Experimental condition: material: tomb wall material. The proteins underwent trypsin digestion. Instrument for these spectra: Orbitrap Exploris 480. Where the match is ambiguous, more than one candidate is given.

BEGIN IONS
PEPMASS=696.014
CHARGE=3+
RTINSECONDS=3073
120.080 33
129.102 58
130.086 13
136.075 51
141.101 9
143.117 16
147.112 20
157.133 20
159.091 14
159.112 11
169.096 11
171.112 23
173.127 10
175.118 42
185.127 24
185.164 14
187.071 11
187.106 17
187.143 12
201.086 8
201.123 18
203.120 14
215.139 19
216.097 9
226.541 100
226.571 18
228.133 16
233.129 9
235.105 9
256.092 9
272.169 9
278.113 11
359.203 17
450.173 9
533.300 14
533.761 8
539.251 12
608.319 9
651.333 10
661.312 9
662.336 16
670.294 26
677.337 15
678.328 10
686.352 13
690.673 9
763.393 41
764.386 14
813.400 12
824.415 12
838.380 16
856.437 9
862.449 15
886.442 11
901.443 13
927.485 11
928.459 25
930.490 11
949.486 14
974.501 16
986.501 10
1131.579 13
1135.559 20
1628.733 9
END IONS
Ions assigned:
mz,ion
175.118,y1
533.300,y5
662.336,y6
763.393,y7
862.449,y8
949.486,y9
1135.559,y11
539.251,b5
670.294,b6
838.380,b8
651.333,y13-H2O 2+
Sequence: SHSVQMPALGESVTEGTVTR (99%)
Theoretical neutral mass: 2085.0161 Da
Backbone bonds with an ion: 10 of 19
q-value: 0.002
Observed mass: 2085.020 Da